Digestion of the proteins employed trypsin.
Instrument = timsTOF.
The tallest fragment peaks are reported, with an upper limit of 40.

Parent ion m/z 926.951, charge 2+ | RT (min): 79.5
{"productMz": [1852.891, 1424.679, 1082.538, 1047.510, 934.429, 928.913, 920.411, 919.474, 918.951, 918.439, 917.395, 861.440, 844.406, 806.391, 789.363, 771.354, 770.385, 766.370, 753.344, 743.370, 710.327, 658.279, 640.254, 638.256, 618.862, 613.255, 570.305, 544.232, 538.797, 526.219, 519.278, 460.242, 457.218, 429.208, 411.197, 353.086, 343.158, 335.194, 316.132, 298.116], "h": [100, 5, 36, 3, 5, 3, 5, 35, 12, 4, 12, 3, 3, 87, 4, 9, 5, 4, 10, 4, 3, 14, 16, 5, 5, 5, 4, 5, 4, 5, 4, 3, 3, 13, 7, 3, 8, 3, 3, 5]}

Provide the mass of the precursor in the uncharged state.
1851.887 Da, found by subtracting 1.00728 from the m/z and multiplying the difference by 2.

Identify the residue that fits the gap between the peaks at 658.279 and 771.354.
Observed difference: 113.075. Matching residue: leucine or isoleucine (L/I). Residue mass: 113.084.

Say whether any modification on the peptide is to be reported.
No modification to report.

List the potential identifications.
EWIDNIYLPSYHFR
Reliability: 0.99

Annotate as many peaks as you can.
y6 = 806.391, y7 = 919.474, y7^2 = 460.242, y8 = 1082.538, y11 = 1424.679, b2 = 316.132, b3 = 429.208, b4 = 544.232, b5 = 658.279, b6 = 771.354, b7 = 934.429, b8 = 1047.510, b12^2 = 766.370, y6-NH3 = 789.363, b2-H2O = 298.116, b3-H2O = 411.197, b6-H2O = 753.344, b7-NH3 = 917.395, a6 = 743.370, precursor-NH3^2 = 918.439, precursor = 1852.891, IDN internal = 343.158

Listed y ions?
y6, y7, y8 and y11.

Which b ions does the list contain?
b2, b3, b4, b5, b6, b7, b8 and b12.